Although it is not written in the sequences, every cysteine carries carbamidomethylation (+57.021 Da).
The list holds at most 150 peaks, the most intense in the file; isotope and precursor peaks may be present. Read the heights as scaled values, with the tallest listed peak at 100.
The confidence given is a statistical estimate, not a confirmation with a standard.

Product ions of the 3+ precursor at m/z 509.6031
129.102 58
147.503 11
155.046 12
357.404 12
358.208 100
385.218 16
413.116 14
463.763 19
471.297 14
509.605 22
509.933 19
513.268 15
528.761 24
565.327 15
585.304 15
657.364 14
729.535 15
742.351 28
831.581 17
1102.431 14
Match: RLDQNDKADIPGGK
Assignment confidence: probable
Other contenders: nothing close
Formula: C63H107N21O23 | From protein: Serpin family F member 2 (Serpinf2, A0A8I6AQI7) | Species: Rattus norvegicus | Neutral mass: 1525.787 Da | Order not shown by the fragments: R1-D3, N5-D6, A8-D9, P11-K14
Assignments:
| m/z | ion |
|---|---|
| 129.102 | y(1)-H2O |
| 358.208 | y(4) |
| 385.218 | b(3) |
| 471.297 | y(5) |
| 509.605 | parent 3+ |
| 513.268 | b(4) |
| 528.761 | b(9) 2+ |
| 585.304 | b(10) 2+ |
| 657.364 | y(7) |
| 742.351 | b(6) |

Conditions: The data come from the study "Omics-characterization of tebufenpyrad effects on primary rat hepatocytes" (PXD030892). Taxon: Rattus norvegicus. Conditions of this sample: treatment: vehicle (DMSO); dose: 0 µM (1% DMSO); time: 24 h. Digested with trypsin. The spectra were recorded on Q Exactive.